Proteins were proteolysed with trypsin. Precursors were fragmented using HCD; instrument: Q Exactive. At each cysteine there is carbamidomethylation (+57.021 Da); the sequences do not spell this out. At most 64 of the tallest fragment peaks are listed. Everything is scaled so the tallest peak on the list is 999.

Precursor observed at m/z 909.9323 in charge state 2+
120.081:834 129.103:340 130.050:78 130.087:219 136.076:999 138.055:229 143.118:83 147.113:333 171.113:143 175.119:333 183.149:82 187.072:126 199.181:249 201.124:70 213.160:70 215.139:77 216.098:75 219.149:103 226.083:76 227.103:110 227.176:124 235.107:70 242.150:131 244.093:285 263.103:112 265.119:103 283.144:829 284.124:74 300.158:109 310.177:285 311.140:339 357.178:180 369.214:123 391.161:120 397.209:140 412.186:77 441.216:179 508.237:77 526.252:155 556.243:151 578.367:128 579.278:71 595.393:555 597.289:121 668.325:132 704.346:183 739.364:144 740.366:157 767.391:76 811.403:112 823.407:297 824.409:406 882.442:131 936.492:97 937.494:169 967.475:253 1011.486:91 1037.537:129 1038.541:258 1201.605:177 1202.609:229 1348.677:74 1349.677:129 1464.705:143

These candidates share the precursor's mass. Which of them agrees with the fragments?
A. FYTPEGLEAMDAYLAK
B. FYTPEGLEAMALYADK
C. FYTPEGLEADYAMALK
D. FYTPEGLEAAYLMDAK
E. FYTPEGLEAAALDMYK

E, that is, FYTPEGLEAAALDMYK. Matches (b and y ions) = 7 for A, 7 for B, 7 for C, 8 for D and 11 for E.

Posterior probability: 0.99
Assignments:
147.113	y1
310.177	y2
441.216	y3
556.243	y4
740.366	y6
811.403	y7
882.442	y8
1011.486	y9
704.346	y13++
311.140	b2
412.186	b3
129.103	y1-H2O
130.087	y1-NH3
283.144	a2
284.124	PEG internal
300.158	EGL internal
397.209	PEGL internal
526.252	PEGLE internal
597.289	PEGLEA internal
120.081	immonium F
136.076	immonium Y